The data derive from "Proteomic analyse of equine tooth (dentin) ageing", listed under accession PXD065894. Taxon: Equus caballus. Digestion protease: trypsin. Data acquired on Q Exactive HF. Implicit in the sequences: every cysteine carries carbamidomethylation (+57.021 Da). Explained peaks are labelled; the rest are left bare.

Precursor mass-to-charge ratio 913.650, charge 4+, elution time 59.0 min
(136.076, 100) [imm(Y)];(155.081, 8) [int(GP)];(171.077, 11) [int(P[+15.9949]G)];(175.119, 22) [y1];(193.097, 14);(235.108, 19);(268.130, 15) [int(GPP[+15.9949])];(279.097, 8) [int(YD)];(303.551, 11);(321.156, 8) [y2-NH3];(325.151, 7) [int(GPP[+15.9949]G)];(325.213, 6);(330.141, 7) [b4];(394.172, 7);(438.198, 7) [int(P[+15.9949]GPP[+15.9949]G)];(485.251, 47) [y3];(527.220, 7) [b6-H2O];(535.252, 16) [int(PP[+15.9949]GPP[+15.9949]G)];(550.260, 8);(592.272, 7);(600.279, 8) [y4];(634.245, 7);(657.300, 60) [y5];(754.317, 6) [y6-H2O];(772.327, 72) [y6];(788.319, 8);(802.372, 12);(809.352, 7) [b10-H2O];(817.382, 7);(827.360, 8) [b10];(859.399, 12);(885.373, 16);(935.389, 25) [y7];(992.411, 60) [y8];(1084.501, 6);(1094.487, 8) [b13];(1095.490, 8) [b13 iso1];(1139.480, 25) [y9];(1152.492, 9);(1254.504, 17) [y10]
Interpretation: GSQGSQGPAGPP[+15.9949]GPP[+15.9949]GPP[+15.9949]GPPGPSGGGYDFGYDGDFYR (doubtful) or GSQGSQGPAGPP[+15.9949]GPP[+15.9949]GPPGPP[+15.9949]GPSGGGYDFGYDGDFYR (doubtful) or GSQGSQGPAGPP[+15.9949]GPPGPP[+15.9949]GPP[+15.9949]GPSGGGYDFGYDGDFYR (doubtful)